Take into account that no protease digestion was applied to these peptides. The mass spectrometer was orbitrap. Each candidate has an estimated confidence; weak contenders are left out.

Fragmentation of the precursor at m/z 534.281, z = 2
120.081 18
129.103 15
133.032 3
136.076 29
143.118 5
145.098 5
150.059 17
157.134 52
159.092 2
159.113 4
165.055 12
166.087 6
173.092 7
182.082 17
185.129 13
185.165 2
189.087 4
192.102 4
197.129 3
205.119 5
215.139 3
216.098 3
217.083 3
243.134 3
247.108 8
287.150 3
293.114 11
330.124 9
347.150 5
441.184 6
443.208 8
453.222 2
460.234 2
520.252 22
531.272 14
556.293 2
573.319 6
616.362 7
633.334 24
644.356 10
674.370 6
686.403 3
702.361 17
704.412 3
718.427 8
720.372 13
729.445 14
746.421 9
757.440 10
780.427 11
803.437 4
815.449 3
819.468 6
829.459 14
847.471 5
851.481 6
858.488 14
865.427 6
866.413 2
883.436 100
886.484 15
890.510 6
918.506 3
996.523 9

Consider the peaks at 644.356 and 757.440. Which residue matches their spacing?
The spacing comes out at 113.084. That corresponds to leucine or isoleucine (L/I), residue mass 113.084.

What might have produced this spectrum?
ALCSRLLEY [99%]

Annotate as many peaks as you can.
imm(Y) 136.076, a2+ 157.134, y1+ 182.082, b2+ 185.129, internal LE-CO 215.139, internal LE 243.134, y2-H2O+ 293.114, internal CSR 347.150, internal LCSR 460.234, b5+ 531.272, a6+ 616.362, b6+ 644.356, a7+ 729.445, b7+ 757.440, y6+ 780.427, a8+ 858.488, y7-H2O+ 865.427, y7-NH3+ 866.413, y7+ 883.436, b8+ 886.484, y8+ 996.523